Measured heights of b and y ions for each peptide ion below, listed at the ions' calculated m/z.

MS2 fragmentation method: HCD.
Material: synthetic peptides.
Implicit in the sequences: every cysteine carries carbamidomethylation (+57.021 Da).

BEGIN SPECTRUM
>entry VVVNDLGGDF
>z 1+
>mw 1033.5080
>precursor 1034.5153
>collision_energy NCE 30
mass=166.09;height=10 y1,
mass=199.14;height=100 b2,
mass=281.11;height=18 y2,
mass=298.21;height=38 b3,
mass=338.13;height=6 y3,
mass=395.16;height=17 y4,
mass=412.26;height=17 b4,
mass=508.24;height=26 y5,
mass=527.28;height=79 b5,
mass=640.37;height=13 b6,
mass=697.39;height=5 b7,
mass=737.31;height=12 y7,
mass=869.44;height=4 b9
END SPECTRUM

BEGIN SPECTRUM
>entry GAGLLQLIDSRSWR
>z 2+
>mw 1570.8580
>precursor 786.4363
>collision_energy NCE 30
mass=175.12;height=43 y1,
mass=186.09;height=14 b3,
mass=299.17;height=37 b4,
mass=361.20;height=6 y2,
mass=412.26;height=24 b5,
mass=448.23;height=10 y3,
mass=540.31;height=11 b6,
mass=580.81;height=8 y9++,
mass=637.35;height=17 y10++,
mass=653.40;height=16 b7,
mass=691.36;height=100 y5,
mass=722.41;height=11 y12++,
mass=766.48;height=10 b8,
mass=806.39;height=12 y6,
mass=881.51;height=26 b9,
mass=919.47;height=8 y7,
mass=1032.56;height=9 y8,
mass=1160.62;height=9 y9,
mass=1397.75;height=15 b13
END SPECTRUM

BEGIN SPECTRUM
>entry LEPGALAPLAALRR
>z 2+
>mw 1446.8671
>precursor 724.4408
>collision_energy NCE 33
mass=175.12;height=6 y1,
mass=243.13;height=3 b2,
mass=398.76;height=3 y7++,
mass=434.28;height=2 y8++,
mass=468.25;height=1 b5,
mass=490.82;height=1 y9++,
mass=581.33;height=1 b6,
mass=603.38;height=100 y12++,
mass=652.37;height=1 b7,
mass=667.90;height=4 y13++,
mass=796.52;height=10 y7,
mass=867.55;height=4 y8,
mass=980.64;height=2 y9,
mass=1205.75;height=3 y12,
mass=1273.76;height=2 b13
END SPECTRUM

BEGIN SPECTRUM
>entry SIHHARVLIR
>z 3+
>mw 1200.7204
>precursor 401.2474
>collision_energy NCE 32
mass=175.12;height=20 y1,
mass=201.12;height=2 b2,
mass=288.20;height=2 y2,
mass=328.73;height=2 y5++,
mass=338.18;height=5 b3,
mass=351.69;height=2 b6++,
mass=364.25;height=16 y6++,
mass=432.78;height=68 y7++,
mass=500.36;height=3 y4,
mass=501.31;height=100 y8++,
mass=557.85;height=2 y9++
END SPECTRUM

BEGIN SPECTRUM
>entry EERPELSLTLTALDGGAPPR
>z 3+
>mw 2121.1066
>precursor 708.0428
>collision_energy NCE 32
mass=175.12;height=21 y1,
mass=259.09;height=3 b2,
mass=272.17;height=8 y2,
mass=369.22;height=79 y3,
mass=415.19;height=5 b3,
mass=421.21;height=5 b7++,
mass=427.23;height=5 y9++,
mass=440.26;height=12 y4,
mass=477.75;height=6 y10++,
mass=497.28;height=23 y5,
mass=528.27;height=29 b9++,
mass=554.30;height=97 y6,
mass=584.82;height=5 y12++,
mass=635.34;height=15 b11++,
mass=641.29;height=3 b5,
mass=669.33;height=100 y7,
mass=754.37;height=17 b6,
mass=782.42;height=69 y8,
mass=813.42;height=4 b15++,
mass=841.41;height=25 b7,
mass=853.45;height=43 y9,
mass=854.47;height=17 y17++,
mass=877.45;height=4 b17++,
mass=954.50;height=87 y10,
mass=1055.54;height=44 b9,
mass=1067.58;height=8 y11,
mass=1168.62;height=21 b10,
mass=1269.67;height=6 b11,
mass=1340.71;height=11 b12
END SPECTRUM

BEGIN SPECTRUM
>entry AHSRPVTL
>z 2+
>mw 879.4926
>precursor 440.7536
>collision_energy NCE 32
mass=132.10;height=9 y1,
mass=209.10;height=50 b2,
mass=226.62;height=2 b4++,
mass=233.15;height=12 y2,
mass=296.14;height=2 b3,
mass=324.68;height=12 b6++,
mass=375.21;height=8 b7++,
mass=405.24;height=45 y7++,
mass=429.27;height=5 y4,
mass=452.24;height=5 b4,
mass=585.37;height=7 y5,
mass=648.36;height=10 b6,
mass=672.40;height=100 y6,
mass=749.41;height=3 b7,
mass=809.46;height=6 y7
END SPECTRUM

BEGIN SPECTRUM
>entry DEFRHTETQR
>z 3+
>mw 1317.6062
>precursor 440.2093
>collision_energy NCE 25
mass=175.12;height=10 y1,
mass=245.08;height=18 b2,
mass=303.18;height=6 y2,
mass=317.66;height=16 y5++,
mass=343.16;height=18 b5++,
mass=386.19;height=5 y6++,
mass=393.68;height=13 b6++,
mass=404.23;height=40 y3,
mass=458.20;height=12 b7++,
mass=464.24;height=20 y7++,
mass=533.27;height=28 y4,
mass=537.78;height=100 y8++,
mass=548.25;height=11 b4,
mass=572.75;height=4 b9++,
mass=602.30;height=9 y9++,
mass=634.32;height=28 y5,
mass=685.31;height=25 b5
END SPECTRUM